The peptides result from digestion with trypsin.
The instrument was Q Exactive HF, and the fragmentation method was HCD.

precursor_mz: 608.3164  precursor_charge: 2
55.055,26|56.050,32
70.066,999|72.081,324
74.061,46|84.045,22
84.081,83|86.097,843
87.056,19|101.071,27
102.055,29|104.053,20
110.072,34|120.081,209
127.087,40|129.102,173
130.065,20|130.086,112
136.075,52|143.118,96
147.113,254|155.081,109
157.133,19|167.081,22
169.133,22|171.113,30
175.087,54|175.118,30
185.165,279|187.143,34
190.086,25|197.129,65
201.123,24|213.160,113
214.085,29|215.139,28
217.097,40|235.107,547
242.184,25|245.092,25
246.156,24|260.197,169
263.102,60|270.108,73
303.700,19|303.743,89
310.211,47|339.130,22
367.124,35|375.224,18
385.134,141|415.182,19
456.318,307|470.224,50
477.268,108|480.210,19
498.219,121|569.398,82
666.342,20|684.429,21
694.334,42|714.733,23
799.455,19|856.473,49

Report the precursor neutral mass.
Taking the proton mass 1.00728 off the m/z and then multiplying by 2 gives 1214.618 Da.

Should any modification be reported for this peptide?
No, nothing to report.

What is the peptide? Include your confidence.
DFPGDDIPVIK
Confidence: 99%

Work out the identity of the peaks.
immonium P (70.066), immonium L/I (86.097), a2 (235.107), immonium V (72.081), y4 (456.318), internal VI-CO (185.165), y1 (147.113), immonium F (120.081), y1-H2O (129.102), y2 (260.197), internal PGDD (385.134), internal PGDDI (498.219), internal VI (213.160), y1-NH3 (130.086), internal PG (155.081), y9(2+) (477.268), immonium K-NH3 (84.081), y5 (569.398), internal PGD (270.108), internal PV (197.129), b2 (263.102), y8 (856.473), internal IPV (310.211), internal PG-CO (127.087), y2-H2O (242.184), b2-H2O (245.092), internal PV-CO (169.133), y6 (684.429), y7 (799.455)

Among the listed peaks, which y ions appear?
y1, y2, y4, y5, y6, y7, y8 and y9.

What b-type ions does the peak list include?
b2.

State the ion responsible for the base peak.
Identity of m/z 70.066: immonium P - the immonium ion of proline.